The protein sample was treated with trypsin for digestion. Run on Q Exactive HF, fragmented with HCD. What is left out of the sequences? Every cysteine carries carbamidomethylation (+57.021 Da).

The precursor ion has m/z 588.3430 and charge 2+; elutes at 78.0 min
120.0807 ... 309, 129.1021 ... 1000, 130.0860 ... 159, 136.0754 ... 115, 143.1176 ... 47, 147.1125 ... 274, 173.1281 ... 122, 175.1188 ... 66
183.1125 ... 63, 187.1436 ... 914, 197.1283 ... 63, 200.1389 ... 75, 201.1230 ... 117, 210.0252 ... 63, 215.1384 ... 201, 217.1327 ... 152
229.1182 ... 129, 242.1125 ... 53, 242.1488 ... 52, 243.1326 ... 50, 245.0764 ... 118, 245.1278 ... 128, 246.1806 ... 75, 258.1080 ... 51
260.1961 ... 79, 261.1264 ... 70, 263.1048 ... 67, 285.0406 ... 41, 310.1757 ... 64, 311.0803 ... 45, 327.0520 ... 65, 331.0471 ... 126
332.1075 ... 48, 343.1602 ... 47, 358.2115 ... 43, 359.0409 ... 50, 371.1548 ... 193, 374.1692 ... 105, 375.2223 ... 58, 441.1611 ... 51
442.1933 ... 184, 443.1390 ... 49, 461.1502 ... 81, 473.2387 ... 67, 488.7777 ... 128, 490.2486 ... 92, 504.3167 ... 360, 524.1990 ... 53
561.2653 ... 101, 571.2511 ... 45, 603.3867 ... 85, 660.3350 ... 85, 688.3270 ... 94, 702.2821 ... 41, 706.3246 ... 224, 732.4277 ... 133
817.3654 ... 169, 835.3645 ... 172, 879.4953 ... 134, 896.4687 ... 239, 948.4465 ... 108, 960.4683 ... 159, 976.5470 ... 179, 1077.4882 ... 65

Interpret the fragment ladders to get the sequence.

The precursor sits at m/z 588.3430 with charge 2+, so the neutral mass is 1174.671 Da.

y ladder, read from the C-terminal end, beginning with water plus a proton (19.018):
y1 147.1125: +128.0947 = K
y2 260.1961: +113.0836 = L/I
y4 504.3167: +244.1206 = maybe F + P, or L/I + M; order not shown
y5 603.3867: +99.0700 = V
y6 732.4277: +129.0410 = E
y7 879.4953: +147.0676 = F
y8 976.5470: +97.0517 = P
From the last y ion up to MH+: 199.13 = maybe A + K; order not shown

Putting the steps together: {199.13}PFEV{244.1206}LK. This is not a full sequence. L is written for L/I.

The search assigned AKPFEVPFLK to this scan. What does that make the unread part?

AK accounts for the 199.13 gap (calc. 199.132).
PF accounts for the 244.1206 gap (calc. 244.121).
Peptide mass: 1174.675 Da (calculated).

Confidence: almost certain, 99%
Ion assignments: [(129.10, "y1-H2O"), (504.32, "y4"), (120.08, "immonium F"), (147.11, "y1"), (976.55, "y8"), (130.09, "y1-NH3"), (879.50, "y7"), (732.43, "y6"), (488.78, "y8^2+"), (374.17, "internal PFE"), (603.39, "y5"), (260.20, "y2"), (200.14, "b2"), (473.24, "internal PFEV"), (183.11, "b2-NH3"), (358.21, "internal PFL")]